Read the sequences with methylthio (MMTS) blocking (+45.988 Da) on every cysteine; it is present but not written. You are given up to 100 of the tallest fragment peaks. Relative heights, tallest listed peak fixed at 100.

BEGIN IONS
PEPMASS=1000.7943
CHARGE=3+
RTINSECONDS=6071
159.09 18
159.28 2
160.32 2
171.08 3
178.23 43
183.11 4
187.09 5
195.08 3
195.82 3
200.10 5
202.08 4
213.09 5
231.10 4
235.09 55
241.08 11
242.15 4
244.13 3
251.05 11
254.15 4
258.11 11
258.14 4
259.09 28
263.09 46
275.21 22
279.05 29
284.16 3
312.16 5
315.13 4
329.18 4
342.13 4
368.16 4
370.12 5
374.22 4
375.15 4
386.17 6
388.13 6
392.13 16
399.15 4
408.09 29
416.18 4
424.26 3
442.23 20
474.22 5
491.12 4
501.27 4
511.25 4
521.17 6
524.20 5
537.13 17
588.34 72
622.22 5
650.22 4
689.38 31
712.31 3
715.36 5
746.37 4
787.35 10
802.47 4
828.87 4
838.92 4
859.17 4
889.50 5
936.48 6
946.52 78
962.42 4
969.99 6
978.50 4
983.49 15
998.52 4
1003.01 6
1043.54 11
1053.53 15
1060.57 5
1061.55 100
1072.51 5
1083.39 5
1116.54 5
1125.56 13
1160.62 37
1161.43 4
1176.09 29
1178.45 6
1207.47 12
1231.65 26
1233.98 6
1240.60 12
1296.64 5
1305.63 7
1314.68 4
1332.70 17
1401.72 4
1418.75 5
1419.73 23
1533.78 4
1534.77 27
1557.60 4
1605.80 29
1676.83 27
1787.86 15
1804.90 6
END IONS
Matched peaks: [(1061.55, "y10"), (946.52, "y9"), (588.34, "y5"), (235.09, "a2"), (263.09, "b2"), (1160.62, "y11"), (689.38, "y6"), (279.05, "int. CE"), (1605.80, "y16"), (1176.09, "y24^2"), (408.09, "int. CEE"), (259.09, "int. EE"), (1534.77, "y15"), (1676.83, "y17"), (1231.65, "y12"), (1419.73, "y14"), (275.21, "y2"), (442.23, "int. PTDK"), (1332.70, "y13"), (537.13, "int. CEEE"), (392.13, "b3"), (1787.86, "y18-NH3"), (1053.53, "y21^2"), (1125.56, "y23^2"), (1240.60, "y25^2"), (241.08, "int. EE-H2O"), (251.05, "int. CE-CO"), (1043.54, "y10-H2O"), (258.11, "int. AAD"), (1804.90, "y18"), (521.17, "b4"), (1003.01, "y20^2"), (388.13, "int. EEE"), (386.17, "int. QAAD"), (889.50, "y8"), (370.12, "int. EEE-H2O"), (213.09, "int. ET-H2O"), (1083.39, "b10"), (200.10, "int. QA"), (622.22, "a5"), (650.22, "b5"), (802.47, "y7"), (1314.68, "y13-H2O"), (838.92, "y17^2"), (329.18, "int. SIQ"), (375.15, "int. ETGS"), (231.10, "int. ET"), (242.15, "int. IQ"), (258.14, "int. GSI"), (1401.72, "y14-H2O"), (244.13, "int. DK")]
Possible sequences:
* ICEEETGSTSIQAADSTAVN[+0.9840]GSITPTDKK | 99%
Mods: deamidation on N20 | Molecular formula: C121H202N32O52S2 | Theoretical neutral mass: 2999.3587 Da | Mass error: +0.8 ppm | Intensity explained: 77% | Cleavages seen: 23 of 28 | Taxon: Mus musculus

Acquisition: In terms of species, the sample is from Mus musculus. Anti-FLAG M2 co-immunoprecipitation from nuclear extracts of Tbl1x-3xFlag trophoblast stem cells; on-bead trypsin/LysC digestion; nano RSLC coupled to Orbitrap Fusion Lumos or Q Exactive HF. Recorded for this sample: strain: TSGFP trophoblast stem cell line; material: trophoblast stem cells; genotype: Tbl1x-3xFlag overexpression; treatment: PD0325901; dose: 3 µM; extract: anti-FLAG co-immunoprecipitation of nuclear extract, on-bead digest; method: Orbitrap Fusion Lumos. The peptides come from proteins digested with trypsin. Tandem mass spectra were obtained by HCD.